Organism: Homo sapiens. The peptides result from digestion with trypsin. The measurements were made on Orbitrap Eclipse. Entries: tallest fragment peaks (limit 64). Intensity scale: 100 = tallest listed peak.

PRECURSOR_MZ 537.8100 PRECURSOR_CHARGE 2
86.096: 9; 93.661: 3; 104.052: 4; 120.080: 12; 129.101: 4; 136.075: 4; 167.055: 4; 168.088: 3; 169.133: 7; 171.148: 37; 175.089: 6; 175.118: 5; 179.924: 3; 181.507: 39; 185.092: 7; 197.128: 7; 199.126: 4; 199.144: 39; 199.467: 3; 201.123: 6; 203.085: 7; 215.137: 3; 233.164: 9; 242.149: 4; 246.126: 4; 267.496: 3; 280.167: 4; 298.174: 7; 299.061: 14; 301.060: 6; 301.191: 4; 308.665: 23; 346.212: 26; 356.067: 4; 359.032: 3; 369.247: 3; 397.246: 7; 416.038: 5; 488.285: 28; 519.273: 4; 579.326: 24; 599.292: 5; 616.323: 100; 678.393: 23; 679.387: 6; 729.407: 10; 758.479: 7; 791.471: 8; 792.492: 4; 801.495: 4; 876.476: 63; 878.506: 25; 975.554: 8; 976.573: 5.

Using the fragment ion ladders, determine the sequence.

The neutral mass calculated from the precursor m/z 537.8100 and charge 2+ is 1073.605 Da.

Start at 19.018 (water plus a proton) and follow the y series from the C-terminus:
y1 175.118: +156.100 = R
y ion 519.273: +344.155 = a gap that this step does not resolve
y ion 616.323: +97.050 = P
y ion 729.407: +113.084 = L/I
y ion 876.476: +147.069 = F
y ion 975.554: +99.078 = V
Subtract the last y ion from the whole peptide (MH+): 99.06 = V

Beginning at a proton (1.007), read the b ions from the N-terminus:
b2 199.144: +198.137 = a mass that would fit V + V
b3 346.212: +147.068 = F

Partial sequence: VVFLP<gap 344.155>R. L is written for L/I.

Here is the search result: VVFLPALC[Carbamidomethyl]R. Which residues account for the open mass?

344.155: ALC[Carbamidomethyl], 344.152 by calculation
The peptide's calculated mass is 1073.606 Da.

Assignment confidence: 99%
Annotated peaks: L/I immonium 86.10; F immonium 120.08; a2 171.15; y1 175.12; b2 199.14; y5^2 308.67; b3 346.21; y4 519.27; y5-NH3 599.29; y5 616.32; y6 729.41; y7 876.48; y8 975.55